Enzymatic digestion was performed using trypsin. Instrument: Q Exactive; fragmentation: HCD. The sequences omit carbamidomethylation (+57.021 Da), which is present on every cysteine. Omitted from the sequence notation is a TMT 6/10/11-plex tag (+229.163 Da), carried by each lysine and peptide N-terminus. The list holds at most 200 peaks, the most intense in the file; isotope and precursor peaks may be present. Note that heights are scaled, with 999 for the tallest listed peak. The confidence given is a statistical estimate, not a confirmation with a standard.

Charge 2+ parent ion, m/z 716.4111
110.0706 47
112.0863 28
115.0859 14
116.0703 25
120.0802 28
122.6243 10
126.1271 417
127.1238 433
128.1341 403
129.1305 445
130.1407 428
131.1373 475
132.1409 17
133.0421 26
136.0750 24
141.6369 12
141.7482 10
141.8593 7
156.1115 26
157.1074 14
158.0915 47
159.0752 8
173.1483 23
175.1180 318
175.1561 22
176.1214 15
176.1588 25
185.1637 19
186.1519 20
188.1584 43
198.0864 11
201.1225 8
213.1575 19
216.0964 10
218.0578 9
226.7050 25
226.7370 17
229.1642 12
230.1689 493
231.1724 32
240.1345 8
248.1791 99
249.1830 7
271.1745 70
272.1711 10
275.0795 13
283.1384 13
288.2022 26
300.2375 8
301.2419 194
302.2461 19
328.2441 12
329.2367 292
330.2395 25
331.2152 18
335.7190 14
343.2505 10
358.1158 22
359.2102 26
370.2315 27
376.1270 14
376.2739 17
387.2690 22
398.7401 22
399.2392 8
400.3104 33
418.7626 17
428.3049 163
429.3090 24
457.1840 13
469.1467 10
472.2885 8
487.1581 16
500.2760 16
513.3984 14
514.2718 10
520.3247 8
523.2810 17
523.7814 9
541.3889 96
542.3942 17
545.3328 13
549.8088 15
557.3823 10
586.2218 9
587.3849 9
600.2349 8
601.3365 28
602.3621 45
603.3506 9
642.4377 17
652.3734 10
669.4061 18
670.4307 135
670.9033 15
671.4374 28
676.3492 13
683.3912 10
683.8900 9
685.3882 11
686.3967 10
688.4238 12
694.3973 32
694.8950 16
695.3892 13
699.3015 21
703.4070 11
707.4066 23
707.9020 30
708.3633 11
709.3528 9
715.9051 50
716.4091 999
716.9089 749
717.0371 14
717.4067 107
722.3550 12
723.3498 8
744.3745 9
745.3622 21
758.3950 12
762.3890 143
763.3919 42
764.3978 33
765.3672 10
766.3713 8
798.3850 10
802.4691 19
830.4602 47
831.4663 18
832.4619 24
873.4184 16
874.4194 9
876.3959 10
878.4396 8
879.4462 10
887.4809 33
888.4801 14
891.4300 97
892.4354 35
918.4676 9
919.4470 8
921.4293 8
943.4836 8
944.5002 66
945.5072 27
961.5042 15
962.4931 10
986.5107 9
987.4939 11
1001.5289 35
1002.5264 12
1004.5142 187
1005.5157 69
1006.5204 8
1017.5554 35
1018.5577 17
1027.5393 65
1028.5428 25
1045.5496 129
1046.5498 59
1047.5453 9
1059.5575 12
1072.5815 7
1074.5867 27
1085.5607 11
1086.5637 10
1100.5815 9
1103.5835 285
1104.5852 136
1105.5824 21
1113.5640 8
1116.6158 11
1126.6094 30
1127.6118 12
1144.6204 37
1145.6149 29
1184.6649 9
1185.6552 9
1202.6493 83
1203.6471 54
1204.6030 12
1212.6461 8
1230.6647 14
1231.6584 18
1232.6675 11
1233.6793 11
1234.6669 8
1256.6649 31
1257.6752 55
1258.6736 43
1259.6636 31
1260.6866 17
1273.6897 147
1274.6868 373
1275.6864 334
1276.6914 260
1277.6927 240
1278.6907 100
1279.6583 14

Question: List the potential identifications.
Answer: VVLECGGTVLR
ID confidence: 99%
Alternative assignments: nothing close

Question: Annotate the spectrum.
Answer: 112.0863: imm(R-17) | 126.1271: reporter ion | 127.1238: reporter ion | 128.1341: reporter ion | 129.1305: reporter ion | 130.1407: reporter ion | 131.1373: reporter ion | 132.1409: reporter ion 13C | 133.0421: imm(C(cam)) | 157.1074: y(1)-18 | 158.0915: y(1)-17 | 159.0752: int(GT) | 175.1180: y(1) | 176.1214: y(1) 13C | 185.1637: int(VL-28) | 198.0864: int(GGT-18) | 201.1225: int(TV) | 213.1575: int(VL) | 216.0964: int(GGT) | 218.0578: int(CG) | 230.1689: cleaved tag | 231.1724: cleaved tag 13C | 271.1745: y(2)-17 | 275.0795: int(CGG) | 288.2022: y(2) | 301.2419: a(1) | 302.2461: a(1) 13C | 329.2367: b(1) | 330.2395: b(1) 13C | 376.1270: int(CGGT) | 387.2690: y(3) | 400.3104: a(2) | 428.3049: b(2) | 429.3090: b(2) 13C | 513.3984: a(3) | 541.3889: b(3) | 542.3942: b(3) 13C | 545.3328: y(5) | 602.3621: y(6) | 642.4377: a(4) | 670.4307: b(4) | 671.4374: b(4) 13C | 707.4066: precursor-18(2+) | 707.9020: precursor-17(2+) | 716.4091: precursor(2+) | 716.9089: precursor(2+) 13C | 717.4067: precursor(2+) 13C2 | 744.3745: y(7)-18 | 745.3622: y(7)-17 | 762.3890: y(7) | 763.3919: y(7) 13C | 802.4691: a(5) | 830.4602: b(5) | 831.4663: b(5) 13C | 873.4184: y(8)-18 | 874.4194: y(8)-18 13C | 887.4809: b(6) | 888.4801: b(6) 13C | 891.4300: y(8) | 892.4354: y(8) 13C | 944.5002: b(7) | 945.5072: b(7) 13C | 986.5107: y(9)-18 | 987.4939: y(9)-17 | 1004.5142: y(9) | 1005.5157: y(9) 13C | 1006.5204: y(9) 13C2 | 1017.5554: a(8) | 1018.5577: a(8) 13C | 1027.5393: b(8)-18 | 1028.5428: b(8)-18 13C | 1045.5496: b(8) | 1046.5498: b(8) 13C | 1047.5453: b(8) 13C2 | 1103.5835: y(10) | 1104.5852: y(10) 13C | 1105.5824: y(10) 13C2 | 1116.6158: a(9) | 1126.6094: b(9)-18 | 1127.6118: b(9)-18 13C | 1144.6204: b(9) | 1145.6149: b(9) 13C
Likely also present: EIEYPGQVLR (2+, m/z 716.90): 472.2885: b(2) | 601.3365: b(3) | 669.4061: y(6) | 764.3978: b(4) | 832.4619: y(7) | 918.4676: b(6) | 961.5042: y(8) | 1074.5867: y(9) | 1258.6736: b(9)